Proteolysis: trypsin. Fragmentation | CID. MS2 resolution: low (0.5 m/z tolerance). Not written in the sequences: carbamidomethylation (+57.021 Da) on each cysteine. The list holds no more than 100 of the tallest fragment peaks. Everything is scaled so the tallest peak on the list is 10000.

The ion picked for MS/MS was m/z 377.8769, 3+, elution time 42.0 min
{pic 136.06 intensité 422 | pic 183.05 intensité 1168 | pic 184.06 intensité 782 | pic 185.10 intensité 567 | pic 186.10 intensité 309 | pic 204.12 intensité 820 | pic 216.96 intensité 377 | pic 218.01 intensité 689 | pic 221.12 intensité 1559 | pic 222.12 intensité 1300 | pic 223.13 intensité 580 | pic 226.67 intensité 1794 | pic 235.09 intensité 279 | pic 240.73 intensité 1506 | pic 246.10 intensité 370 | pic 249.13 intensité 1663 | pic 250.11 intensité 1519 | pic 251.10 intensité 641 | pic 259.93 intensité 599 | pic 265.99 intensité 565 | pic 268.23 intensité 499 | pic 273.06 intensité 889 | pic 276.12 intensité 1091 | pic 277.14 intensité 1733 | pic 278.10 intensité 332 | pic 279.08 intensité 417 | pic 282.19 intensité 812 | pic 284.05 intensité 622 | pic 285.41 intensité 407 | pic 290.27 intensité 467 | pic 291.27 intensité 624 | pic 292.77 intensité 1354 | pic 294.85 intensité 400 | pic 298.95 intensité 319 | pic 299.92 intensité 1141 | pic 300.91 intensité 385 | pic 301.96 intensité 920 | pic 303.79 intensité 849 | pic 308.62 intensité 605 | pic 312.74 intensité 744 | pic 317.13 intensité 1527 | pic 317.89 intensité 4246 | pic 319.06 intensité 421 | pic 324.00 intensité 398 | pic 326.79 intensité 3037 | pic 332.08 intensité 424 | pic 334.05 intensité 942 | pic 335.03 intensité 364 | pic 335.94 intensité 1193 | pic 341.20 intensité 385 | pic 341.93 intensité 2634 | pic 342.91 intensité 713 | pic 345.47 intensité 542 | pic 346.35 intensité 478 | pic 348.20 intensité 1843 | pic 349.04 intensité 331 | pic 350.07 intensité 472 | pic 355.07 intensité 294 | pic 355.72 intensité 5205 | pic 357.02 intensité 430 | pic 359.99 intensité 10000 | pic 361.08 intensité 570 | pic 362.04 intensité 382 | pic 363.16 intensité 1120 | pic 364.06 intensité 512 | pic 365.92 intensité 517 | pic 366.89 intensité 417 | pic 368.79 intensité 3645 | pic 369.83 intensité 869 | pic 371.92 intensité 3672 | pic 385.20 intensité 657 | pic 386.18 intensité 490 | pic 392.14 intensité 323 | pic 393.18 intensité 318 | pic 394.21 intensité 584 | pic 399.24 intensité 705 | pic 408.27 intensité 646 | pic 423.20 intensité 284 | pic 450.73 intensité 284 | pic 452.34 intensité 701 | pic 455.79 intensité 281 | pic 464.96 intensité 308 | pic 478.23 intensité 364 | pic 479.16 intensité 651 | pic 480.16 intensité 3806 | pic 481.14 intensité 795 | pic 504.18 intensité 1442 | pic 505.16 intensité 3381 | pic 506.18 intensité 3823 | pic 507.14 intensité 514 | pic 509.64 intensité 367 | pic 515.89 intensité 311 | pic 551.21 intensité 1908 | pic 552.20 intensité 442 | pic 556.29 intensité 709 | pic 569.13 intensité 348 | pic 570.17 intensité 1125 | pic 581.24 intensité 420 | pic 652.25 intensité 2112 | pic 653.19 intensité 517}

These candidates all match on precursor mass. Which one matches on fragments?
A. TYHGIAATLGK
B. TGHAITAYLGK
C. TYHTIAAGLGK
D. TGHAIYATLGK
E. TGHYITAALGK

The peptide is TGHAITAYLGK (B). b and y ions matched in the spectrum: 6 for A, 15 for B, 8 for C, 11 for D and 5 for E.

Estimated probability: 0.98
Annotated peaks: [(136.06, "imm. Y"), (204.12, "y2"), (240.73, "b5(2+) or y4(2+)"), (276.12, "y5(2+)"), (282.19, "b6-H2O(2+)"), (317.13, "y3"), (326.79, "y6(2+) or b7(2+)"), (371.92, "precursor-H2O(3+)"), (480.16, "y4 or b5"), (551.21, "y5"), (552.20, "y5 isotope"), (581.24, "b6"), (652.25, "y6 or b7")]